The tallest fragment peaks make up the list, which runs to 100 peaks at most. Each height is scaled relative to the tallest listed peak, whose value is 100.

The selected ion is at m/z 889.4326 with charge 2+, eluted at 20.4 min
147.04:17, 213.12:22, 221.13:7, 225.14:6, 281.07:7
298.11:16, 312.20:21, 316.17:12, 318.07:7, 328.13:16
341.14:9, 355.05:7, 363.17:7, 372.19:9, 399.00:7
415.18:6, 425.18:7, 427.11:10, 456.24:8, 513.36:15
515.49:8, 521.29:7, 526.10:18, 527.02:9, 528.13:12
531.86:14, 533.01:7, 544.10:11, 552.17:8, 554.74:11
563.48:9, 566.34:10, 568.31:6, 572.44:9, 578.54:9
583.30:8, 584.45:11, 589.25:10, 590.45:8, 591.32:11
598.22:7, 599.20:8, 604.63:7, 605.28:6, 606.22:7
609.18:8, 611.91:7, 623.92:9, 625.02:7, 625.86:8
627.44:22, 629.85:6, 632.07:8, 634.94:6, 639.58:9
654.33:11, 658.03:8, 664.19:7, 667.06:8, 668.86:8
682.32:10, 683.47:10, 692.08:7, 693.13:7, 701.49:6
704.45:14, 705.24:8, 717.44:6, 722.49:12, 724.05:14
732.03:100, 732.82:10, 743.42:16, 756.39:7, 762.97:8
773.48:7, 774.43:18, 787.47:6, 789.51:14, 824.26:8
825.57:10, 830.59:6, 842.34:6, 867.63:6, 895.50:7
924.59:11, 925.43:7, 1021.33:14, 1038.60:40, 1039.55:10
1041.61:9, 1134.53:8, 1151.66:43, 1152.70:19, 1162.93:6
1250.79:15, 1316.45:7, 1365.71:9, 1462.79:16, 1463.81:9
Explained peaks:
ion	m/z
y1 +K	147.04
y5	682.32
y7 +NQ	924.59
y8 +N	1038.60
y9 +I	1151.66
y10 +V	1250.79
y10^2+	625.86
y11 +D	1365.71
y11^2+	683.47
y12 +P	1462.79
y12^2+	732.03
y13^2+ +D	789.51
b3 +LSD	316.17
b5 +PD	528.13
b6 +V	627.44
y9-NH3	1134.53
b3-H2O	298.11
b6-H2O	609.18
b7-H2O	722.49
y7 M+1	925.43
y8 M+1	1039.55
y9 M+1	1152.70
y12 M+1	1463.81
Assignment: LSDPDVINNQDEYKK - 99%
PTMs: none
Theoretical neutral mass: 1776.8530 Da
Mass error: -1.3 ppm
Share of listed intensity explained: 38%
Bond coverage: 9 of 14
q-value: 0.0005
From protein: Peptide chain release factor 1 (prfA, B8I562)
Precursor neutral mass: 1776.851 Da
Order not shown by the fragments: L1-S2, N9-Q10, D11-K14

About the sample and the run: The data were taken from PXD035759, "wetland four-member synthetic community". Experimental condition: organism: Ruminiclostridium cellulolyticum + Desulfovibrio vulgaris + Methanospirillum hungatei + Methanosaeta concilii; strain: H10 + Hildenborough + JF-1 + GP6; material: cells (quad-culture cell pellet); medium: modified VM medium with 10 g/L cellulose. The sample was digested using trypsin. Precursors were fragmented using HCD; instrument: LTQ Orbitrap Elite. MS2 resolution: low (0.5 m/z tolerance).